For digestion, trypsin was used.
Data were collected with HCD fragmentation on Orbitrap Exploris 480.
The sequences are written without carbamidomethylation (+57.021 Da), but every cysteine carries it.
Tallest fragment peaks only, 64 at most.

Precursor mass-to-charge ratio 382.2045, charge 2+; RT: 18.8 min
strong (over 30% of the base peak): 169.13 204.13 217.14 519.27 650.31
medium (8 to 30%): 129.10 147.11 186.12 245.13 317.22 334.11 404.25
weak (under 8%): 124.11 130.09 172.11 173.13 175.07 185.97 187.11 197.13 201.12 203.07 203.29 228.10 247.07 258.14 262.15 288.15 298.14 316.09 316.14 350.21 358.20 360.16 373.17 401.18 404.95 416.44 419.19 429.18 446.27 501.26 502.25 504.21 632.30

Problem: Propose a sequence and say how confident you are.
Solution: LMDSIGK
Match confidence: 99%

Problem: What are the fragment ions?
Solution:
mz,ion
650.31,y6
519.27,y5
217.14,a2
204.13,y2
404.25,y4
317.22,y3
129.10,y1-H2O
147.11,y1
334.11,MDS internal
186.12,y2-H2O
245.13,b2
316.09,MDS-H2O internal
501.26,y5-H2O
247.07,MD internal
130.09,y1-NH3
632.30,y6-H2O
203.07,DS internal
502.25,y5-NH3
429.18,b4-H2O
173.13,SI-CO internal
373.17,DSIG internal
201.12,SI internal
360.16,b3
258.14,SIG internal
175.07,DS-CO internal
187.11,y2-NH3

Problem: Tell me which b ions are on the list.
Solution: b2 and b3.

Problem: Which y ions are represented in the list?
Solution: y1, y2, y3, y4, y5 and y6.

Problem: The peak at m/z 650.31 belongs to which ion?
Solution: At m/z 650.31: y6, corresponding to the last 6 residues (MDSIGK), charge 1+.

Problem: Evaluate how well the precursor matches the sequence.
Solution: A theoretical m/z of 382.2046 puts the error at -0.2 ppm.